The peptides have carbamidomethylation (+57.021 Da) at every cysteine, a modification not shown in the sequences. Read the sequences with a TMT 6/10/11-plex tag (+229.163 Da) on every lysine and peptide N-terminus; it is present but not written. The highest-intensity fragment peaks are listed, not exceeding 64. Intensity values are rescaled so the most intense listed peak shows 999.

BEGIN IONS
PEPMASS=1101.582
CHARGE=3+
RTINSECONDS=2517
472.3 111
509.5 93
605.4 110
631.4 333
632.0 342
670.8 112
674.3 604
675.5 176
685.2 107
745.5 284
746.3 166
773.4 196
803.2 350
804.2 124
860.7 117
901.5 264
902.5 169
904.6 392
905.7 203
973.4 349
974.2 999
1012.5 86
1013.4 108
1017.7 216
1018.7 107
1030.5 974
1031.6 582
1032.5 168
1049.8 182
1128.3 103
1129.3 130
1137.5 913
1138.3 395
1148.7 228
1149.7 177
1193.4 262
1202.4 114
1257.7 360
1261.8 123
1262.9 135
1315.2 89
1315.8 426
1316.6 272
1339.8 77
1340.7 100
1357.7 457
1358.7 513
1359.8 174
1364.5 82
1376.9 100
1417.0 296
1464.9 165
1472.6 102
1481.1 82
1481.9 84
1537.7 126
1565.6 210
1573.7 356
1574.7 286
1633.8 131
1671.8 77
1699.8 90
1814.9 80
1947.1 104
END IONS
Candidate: IESDVQEPTEPEDDLDIMLGNKK (very high)
Modified residues: only the fixed ones; Formula: C134[13C]12H239N30[15N]3O50S; Bonds covered: 14 of 22; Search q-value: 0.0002; Taxon: Homo sapiens; Observed mass: 3301.724 Da
Annotated peaks: 472.3 -> b2, 509.5 -> y5++, 631.4 -> y7++, 674.3 -> b4, 675.5 -> b4 isotope, 745.5 -> a5 or y9++, 773.4 -> b5, 803.2 -> y10++, 860.7 -> y11++, 901.5 -> b6, 902.5 -> b6 isotope, 904.6 -> y4, 905.7 -> y4 isotope, 973.4 -> y13++, 1012.5 -> b16-H2O++ or b7-H2O, 1017.7 -> y5, 1018.7 -> y5 isotope, 1030.5 -> b7, 1031.6 -> b7 isotope, 1128.3 -> y16-H2O++, 1137.5 -> y16++, 1148.7 -> y6, 1149.7 -> y6 isotope, 1261.8 -> y7, 1315.2 -> y19++, 1339.8 -> b10-H2O, 1340.7 -> b10-NH3, 1357.7 -> b10, 1376.9 -> y8, 1481.1 -> y22++

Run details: The material is from Homo sapiens. The study evaluates how the choice of heating temperatures affects the sensitivity of the proteome integral solubility alteration (PISA) thermal shift assay. Human cell line lysate was treated with a ligand (here 10 mM NAD) or control, heated at selected temperatures (52 and 54 °C), and the soluble fractions were compared by TMT-based quantitative proteomics. Sample details: material: cell line lysate. Digest: trypsin. The measurements used Orbitrap Fusion as the mass spectrometer and CID for fragmentation. MS2 resolution: low (0.5 m/z tolerance).